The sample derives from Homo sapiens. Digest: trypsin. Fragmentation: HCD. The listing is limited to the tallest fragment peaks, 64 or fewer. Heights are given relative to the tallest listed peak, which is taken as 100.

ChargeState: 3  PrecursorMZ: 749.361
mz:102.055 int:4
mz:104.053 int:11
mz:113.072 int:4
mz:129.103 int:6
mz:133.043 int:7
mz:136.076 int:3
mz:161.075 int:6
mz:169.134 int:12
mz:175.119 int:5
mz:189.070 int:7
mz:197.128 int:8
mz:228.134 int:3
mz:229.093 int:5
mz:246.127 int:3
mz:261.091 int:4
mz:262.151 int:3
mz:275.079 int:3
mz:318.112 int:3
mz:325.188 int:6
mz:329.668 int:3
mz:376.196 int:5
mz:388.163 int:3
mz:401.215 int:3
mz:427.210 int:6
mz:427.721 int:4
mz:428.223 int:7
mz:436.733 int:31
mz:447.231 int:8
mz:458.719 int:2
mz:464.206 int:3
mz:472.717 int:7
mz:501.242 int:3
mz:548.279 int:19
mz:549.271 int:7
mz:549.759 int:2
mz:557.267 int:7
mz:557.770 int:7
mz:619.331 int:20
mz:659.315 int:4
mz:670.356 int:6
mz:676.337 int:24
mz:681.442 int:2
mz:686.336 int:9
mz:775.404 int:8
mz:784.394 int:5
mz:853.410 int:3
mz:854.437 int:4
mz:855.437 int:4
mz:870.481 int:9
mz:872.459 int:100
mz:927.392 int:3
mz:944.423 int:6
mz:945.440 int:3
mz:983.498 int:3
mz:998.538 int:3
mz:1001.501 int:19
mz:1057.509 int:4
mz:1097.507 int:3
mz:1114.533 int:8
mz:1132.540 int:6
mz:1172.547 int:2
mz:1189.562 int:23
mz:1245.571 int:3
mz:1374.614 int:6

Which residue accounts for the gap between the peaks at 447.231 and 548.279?
The difference is 101.048, which corresponds to threonine (T), residue mass 101.048.

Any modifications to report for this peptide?
Yes. The peptide carries the following: carbamidomethylation on C8.

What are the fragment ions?
175.119,y1
262.151,y2
376.196,y3
447.231,y4
548.279,y5
676.337,y6
775.404,y7
872.459,y8
436.733,y8(2+)
1001.501,y9
1132.540,y10
1189.562,y11
945.440,y17(2+)
229.093,b2
428.223,b4
557.267,b5
670.356,b6
784.394,b7
944.423,b8
472.717,b8(2+)
1057.509,b9
1114.533,b10
557.770,b10(2+)
1245.571,b11
1374.614,b12
659.315,y6-17
329.668,y6-18(2+)
855.437,y8-17
983.498,y9-18
1172.547,y11-17
927.392,b8-17
464.206,b8-17(2+)
1097.507,b10-17
161.075,int GM-28
169.134,int PV-28
189.070,int GM
197.128,int PV
228.134,int LN
261.091,int ME
275.079,int NC(cam)
318.112,int GME
325.188,int PVQ
388.163,int LNC(cam)
102.055,Imm-E
104.053,Imm-M
133.043,Imm-C(cam)

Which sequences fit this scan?
NNKAELNC(cam)LGMEPVQTANSR
Match confidence: 0.99

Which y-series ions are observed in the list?
y1, y2, y3, y4, y5, y6, y7, y8, y9, y10, y11 and y17.

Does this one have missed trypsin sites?
1: after K3.